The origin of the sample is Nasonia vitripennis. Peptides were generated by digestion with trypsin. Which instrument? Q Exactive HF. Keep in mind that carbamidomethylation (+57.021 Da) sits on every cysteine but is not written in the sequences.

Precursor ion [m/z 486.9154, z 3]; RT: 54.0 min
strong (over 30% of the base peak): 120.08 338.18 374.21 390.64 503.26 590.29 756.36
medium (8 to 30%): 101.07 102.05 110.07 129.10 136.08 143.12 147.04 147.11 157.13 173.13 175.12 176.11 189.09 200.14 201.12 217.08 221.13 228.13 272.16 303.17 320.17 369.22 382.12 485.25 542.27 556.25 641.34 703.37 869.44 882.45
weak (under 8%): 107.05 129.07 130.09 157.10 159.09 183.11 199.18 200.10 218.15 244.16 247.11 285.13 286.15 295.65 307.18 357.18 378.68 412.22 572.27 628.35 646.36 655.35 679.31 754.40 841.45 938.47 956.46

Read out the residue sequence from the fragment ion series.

The precursor at m/z 486.9154 with charge 3+ has a neutral mass of 1457.724 Da.

y series read C-terminus first; origin at water plus a proton (19.018):
y1 175.12: +156.10 = R
y2 303.17: +128.05 = Q
y3 374.21: +71.04 = A
y4 503.26: +129.05 = E
y5 590.29: +87.03 = S
y6 703.37: +113.08 = L/I
Final y -> MH+: 755.36 = a stretch of undetermined residues

b ladder, read from the N-terminal end, beginning with a proton (1.007):
b2 201.12: +200.11 = possibly L/I + S, or T + V
b3 338.18: +137.06 = H
b4 485.25: +147.07 = F
b5 542.27: +57.02 = G
b6 641.34: +99.07 = V
b7 756.36: +115.02 = D
b8 869.44: +113.08 = L/I

Together the steps give <gap 200.11>HFGVDLSEAQR, with each open stretch written as its mass. Any L could be I.

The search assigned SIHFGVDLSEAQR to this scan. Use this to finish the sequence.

200.11 = SI (calculated 200.116)
The peptide's calculated mass is 1457.726 Da.

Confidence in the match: very strong
Matched peaks: 175.12 y1 | 303.17 y2 | 374.21 y3 | 503.26 y4 | 590.29 y5 | 295.65 y5²⁺ | 703.37 y6 | 201.12 b2 | 338.18 b3 | 485.25 b4 | 542.27 b5 | 641.34 b6 | 756.36 b7 | 378.68 b7²⁺ | 869.44 b8 | 286.15 y2-NH3 | 357.18 y3-NH3 | 572.27 y5-H2O | 183.11 b2-H2O | 320.17 b3-H2O | 938.47 b9-H2O | 173.13 a2 | 841.45 a8 | 129.10 internal-GV-CO | 157.10 internal-GV | 189.09 internal-SE-CO | 200.10 internal-AQ | 217.08 internal-SE | 285.13 internal-HF | 101.07 Imm-Q | 102.05 Imm-E | 110.07 Imm-H | 120.08 Imm-F